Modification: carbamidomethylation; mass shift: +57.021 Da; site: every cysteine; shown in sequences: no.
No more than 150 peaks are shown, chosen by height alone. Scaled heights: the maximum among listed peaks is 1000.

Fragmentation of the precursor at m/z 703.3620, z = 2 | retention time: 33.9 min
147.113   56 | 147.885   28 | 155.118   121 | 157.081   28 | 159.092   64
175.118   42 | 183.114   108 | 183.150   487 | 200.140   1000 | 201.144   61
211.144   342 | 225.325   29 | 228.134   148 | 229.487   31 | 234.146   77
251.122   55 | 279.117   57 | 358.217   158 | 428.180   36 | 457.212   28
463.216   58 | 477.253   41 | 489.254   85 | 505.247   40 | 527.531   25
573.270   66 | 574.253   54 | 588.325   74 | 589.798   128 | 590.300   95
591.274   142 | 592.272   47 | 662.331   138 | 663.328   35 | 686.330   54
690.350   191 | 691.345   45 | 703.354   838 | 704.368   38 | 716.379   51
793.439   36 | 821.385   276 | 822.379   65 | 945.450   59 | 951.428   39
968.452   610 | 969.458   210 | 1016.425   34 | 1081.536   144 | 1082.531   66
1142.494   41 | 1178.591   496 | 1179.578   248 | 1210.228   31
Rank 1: NIPLFMVQNDSK
Conf.: high
Mods: none
Calculated mass: 1404.7071 Da
Mass error: +1.6 ppm
Intensity explained: 65%
Bonds covered: 9 of 11
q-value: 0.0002
Stretches of unproven order: N1-I2, N9-D10
Peak labels:
147.11: y1
183.15: internal-IP-28
200.14: a2
201.14: a2 13C
211.14: internal-IP
228.13: b2
234.15: y2
251.12: internal-FM-28
279.12: internal-FM
463.22: y4
489.25: internal-PLFM
573.27: y5-18
574.25: y5-17
588.33: internal-PLFMV
589.80: y10^2
590.30: y10^2 13C
591.27: y5
592.27: y5 13C
716.38: b6
821.39: y7
951.43: y8-17
968.45: y8
969.46: y8 13C
1081.54: y9
1082.53: y9 13C
1178.59: y10

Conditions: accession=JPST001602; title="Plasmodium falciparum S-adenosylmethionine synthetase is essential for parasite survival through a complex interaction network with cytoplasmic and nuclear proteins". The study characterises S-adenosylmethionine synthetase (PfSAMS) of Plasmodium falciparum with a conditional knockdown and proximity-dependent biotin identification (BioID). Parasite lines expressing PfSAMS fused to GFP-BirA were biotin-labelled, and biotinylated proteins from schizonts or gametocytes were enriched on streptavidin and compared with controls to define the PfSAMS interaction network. The sample: organism: Plasmodium falciparum; strain: NF54; extract: streptavidin pull-down of biotinylated proteins; method: nanoLC-MS/MS Orbitrap Exploris 480 DDA positive mode. Proteolytic enzyme: trypsin. Fragmentation: HCD.